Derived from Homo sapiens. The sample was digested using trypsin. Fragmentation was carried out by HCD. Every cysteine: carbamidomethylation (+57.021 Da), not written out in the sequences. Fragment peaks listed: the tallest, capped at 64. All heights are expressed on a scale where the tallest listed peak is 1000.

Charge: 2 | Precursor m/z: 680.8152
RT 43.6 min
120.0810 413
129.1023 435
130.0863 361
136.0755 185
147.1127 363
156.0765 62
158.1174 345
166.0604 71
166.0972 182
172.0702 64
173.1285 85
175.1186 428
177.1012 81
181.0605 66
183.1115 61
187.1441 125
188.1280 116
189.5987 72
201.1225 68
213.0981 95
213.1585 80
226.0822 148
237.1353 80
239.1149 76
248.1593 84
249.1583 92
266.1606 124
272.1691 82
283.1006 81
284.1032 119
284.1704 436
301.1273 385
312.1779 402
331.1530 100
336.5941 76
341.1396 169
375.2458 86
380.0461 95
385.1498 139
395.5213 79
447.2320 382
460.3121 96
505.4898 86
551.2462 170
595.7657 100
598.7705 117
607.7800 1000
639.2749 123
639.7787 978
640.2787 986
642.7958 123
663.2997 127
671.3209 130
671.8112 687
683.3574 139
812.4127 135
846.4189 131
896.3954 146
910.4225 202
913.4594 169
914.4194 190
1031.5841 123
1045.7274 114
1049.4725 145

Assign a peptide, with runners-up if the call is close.
ENGFTQ[+0.9840]HVYHK - almost certain

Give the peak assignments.
120.0810 [imm. F], 129.1023 [y1-H2O], 130.0863 [y1-NH3], 136.0755 [imm. Y], 147.1127 [y1], 226.0822 [b2-H2O], 266.1606 [y2-H2O], 283.1006 [b3-H2O], 284.1704 [y2], 447.2320 [y3], 598.7705 [b10-H2O^2], 607.7800 [y10-NH3^2], 671.8112 [parent-H2O^2], 683.3574 [y5], 812.4127 [y6], 896.3954 [b8-H2O], 913.4594 [y7]

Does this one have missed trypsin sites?
Missed sites: 0.

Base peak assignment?
m/z 607.7800 is assigned as y10-NH3^2, that is, the last 10 residues (NGFTQHVYHK), charge 2+ after loss of ammonia.

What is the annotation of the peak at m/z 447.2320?
It is y3 at m/z 447.2320: the last 3 residues (YHK), charge 1+.

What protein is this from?
La-related protein 1 (LARP1, Q6PKG0), residues 882 to 892.